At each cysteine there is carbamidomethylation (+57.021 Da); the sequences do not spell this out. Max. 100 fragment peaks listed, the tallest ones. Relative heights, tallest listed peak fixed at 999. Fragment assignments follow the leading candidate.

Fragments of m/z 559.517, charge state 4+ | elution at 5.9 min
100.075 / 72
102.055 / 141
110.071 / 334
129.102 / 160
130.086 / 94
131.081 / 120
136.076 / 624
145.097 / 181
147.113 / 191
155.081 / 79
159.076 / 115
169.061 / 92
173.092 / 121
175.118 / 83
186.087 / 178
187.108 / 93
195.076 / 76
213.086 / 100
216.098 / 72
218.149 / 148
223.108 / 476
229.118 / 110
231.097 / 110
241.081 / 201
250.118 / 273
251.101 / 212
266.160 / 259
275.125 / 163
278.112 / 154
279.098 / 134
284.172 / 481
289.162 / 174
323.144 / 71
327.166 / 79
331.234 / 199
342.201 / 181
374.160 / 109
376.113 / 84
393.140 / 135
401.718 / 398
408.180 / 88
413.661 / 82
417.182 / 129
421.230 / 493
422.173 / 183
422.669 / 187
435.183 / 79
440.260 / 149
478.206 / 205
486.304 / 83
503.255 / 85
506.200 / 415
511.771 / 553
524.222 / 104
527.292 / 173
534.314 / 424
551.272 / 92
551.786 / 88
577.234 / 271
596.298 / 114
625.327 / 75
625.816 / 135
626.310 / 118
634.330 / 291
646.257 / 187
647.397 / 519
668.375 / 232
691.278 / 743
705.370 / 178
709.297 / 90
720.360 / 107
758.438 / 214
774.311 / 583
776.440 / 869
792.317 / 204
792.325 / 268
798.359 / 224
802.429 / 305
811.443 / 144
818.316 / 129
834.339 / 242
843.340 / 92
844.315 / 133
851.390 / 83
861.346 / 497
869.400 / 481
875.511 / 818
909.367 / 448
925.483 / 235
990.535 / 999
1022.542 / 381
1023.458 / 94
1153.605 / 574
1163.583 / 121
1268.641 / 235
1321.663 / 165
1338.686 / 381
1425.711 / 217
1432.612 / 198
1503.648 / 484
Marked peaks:
ion	m/z
y8	990.54
y6	776.44
y7	875.51
b6-H2O	691.28
imm(Y)	136.08
y9	1153.61
y5	647.40
y3	421.23
y2	284.17
y4	534.31
b4-H2O	506.20
y11	1338.69
imm(H)	110.07
y10^2	634.33
internal-NY-CO	250.12
b5-H2O	577.23
b7-H2O	792.33
y2-H2O	266.16
y12	1425.71
internal-YD-CO	251.10
b2-H2O	241.08
y1	147.11
internal-VEL	342.20
internal-AN	186.09
y11-NH3	1321.66
internal-HH	275.13
y1-H2O	129.10
internal-NY	278.11
a1	102.06
internal-NYD	393.14
y10-NH3^2	625.82
internal-YD	279.10
internal-SA-CO	131.08
internal-SA	159.08
a2	231.10
internal-VE	229.12
y1-NH3	130.09
b6	709.30
internal-NT	216.10
internal-HAN	323.14
Possible peptides:
  EEQHANTSANYDVELLHHK | near certain
PTMs: none; Formula: C95H143N29O34; Calculated mass: 2234.0352 Da; Share of listed intensity explained: 52%; Cleavages seen: 13 of 18; Observed mass: 2234.039 Da; Residues the ladder does not order: E1-N6

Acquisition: Experimental condition: material: cells. Protease used: trypsin. Mass spectrometer: Orbitrap Fusion Lumos.